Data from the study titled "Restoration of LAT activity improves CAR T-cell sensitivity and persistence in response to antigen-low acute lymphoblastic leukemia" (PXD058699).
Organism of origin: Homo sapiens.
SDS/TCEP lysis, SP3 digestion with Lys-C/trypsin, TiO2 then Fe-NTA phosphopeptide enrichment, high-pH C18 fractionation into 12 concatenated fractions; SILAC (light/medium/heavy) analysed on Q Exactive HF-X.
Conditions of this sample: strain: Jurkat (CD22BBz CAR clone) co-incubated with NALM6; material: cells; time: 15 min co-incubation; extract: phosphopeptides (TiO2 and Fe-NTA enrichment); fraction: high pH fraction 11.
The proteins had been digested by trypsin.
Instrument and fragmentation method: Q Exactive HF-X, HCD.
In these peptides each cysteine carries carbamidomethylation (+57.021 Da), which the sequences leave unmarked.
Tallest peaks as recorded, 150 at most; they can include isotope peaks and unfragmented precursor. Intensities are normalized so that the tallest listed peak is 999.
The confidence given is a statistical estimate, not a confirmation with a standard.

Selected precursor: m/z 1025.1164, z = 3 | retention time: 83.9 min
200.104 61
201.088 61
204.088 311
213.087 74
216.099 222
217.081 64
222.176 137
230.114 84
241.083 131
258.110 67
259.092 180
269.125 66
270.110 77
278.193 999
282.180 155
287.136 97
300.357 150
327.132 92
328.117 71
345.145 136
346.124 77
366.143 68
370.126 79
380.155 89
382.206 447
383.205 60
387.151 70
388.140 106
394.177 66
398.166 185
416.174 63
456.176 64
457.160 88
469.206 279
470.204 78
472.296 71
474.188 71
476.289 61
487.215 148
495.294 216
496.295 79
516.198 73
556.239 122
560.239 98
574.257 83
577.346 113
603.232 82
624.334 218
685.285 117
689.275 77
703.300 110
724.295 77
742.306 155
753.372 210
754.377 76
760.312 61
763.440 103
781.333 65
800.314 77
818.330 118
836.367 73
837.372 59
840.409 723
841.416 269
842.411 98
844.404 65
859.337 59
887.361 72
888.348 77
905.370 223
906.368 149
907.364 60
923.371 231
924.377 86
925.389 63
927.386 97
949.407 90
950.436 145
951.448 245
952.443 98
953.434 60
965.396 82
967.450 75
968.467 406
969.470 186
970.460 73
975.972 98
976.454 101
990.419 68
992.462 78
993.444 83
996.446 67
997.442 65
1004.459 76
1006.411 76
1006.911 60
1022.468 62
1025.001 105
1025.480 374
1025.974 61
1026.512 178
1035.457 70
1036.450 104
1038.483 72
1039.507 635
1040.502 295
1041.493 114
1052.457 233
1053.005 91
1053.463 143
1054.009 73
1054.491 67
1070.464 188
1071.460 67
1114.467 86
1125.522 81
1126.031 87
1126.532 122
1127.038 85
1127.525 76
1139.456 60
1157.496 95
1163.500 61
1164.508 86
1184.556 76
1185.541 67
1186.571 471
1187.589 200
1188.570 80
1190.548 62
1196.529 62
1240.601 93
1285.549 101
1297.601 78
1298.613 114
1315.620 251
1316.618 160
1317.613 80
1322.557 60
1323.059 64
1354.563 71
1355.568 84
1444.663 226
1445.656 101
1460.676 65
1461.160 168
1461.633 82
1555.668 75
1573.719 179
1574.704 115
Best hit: EGTQASEGYFSQSQEEEFAQSEELCAK[+4.0251]
Match confidence: 99%
Close rivals: nothing close
Mods: a SILAC label on K27; Monoisotopic mass: 3072.3080 Da; Precursor error: +6.3 ppm; Cleavages seen: 21 of 26; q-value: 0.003; Residues whose order the peaks leave open: E1-Q4, S13-Q14, A26-K27
Matched peaks:
* 200.104 = internal-QA
* 216.099 = internal-SQ
* 217.081 = internal-SE
* 222.176 = y2
* 230.114 = internal-TQ
* 241.083 = internal-EE-H2O
* 258.110 = internal-QE
* 259.092 = internal-EE
* 269.125 = internal-GTQ-H2O
* 270.110 = b3-H2O
* 287.136 = internal-GTQ
* 327.132 = internal-SQE-H2O
* 328.117 = internal-SEE-H2O
* 345.145 = internal-SQE
* 346.124 = internal-SEE
* 382.206 = y3
* 387.151 = internal-QEE
* 398.166 = b4-H2O
* 416.174 = b4
* 469.206 = b5-H2O
* 474.188 = internal-SQEE
* 487.215 = b5
* 495.294 = y4
* 496.295 = y4 isotope
* 516.198 = internal-QEEE
* 556.239 = b6-H2O
* 574.257 = b6
* 624.334 = y5
* 685.285 = b7-H2O
* 703.300 = b7
* 742.306 = b8-H2O
* 753.372 = y6
* 754.377 = y6 isotope
* 760.312 = b8
* 840.409 = y7
* 841.416 = y7 isotope
* 905.370 = b9-H2O
* 906.368 = b9-H2O isotope
* 907.364 = b9-H2O 2nd isotope
* 923.371 = b9
* 924.377 = b9 isotope
* 950.436 = y8-H2O
* 951.448 = y8-NH3
* 968.467 = y8
* 969.470 = y8 isotope
* 993.444 = y17-H2O^2
* 1022.468 = y9-NH3
* 1039.507 = y9
* 1040.502 = y9 isotope
* 1070.464 = b10
* 1071.460 = b10 isotope
* 1139.456 = b11-H2O
* 1157.496 = b11
* 1186.571 = y10
* 1285.549 = b12
* 1297.601 = y11-H2O
* 1298.613 = y11-NH3
* 1315.620 = y11
* 1316.618 = y11 isotope
* 1317.613 = y11 2nd isotope
* 1354.563 = b13-H2O
* 1355.568 = b13-NH3
* 1444.663 = y12
* 1445.656 = y12 isotope
* 1555.668 = y13-H2O
* 1573.719 = y13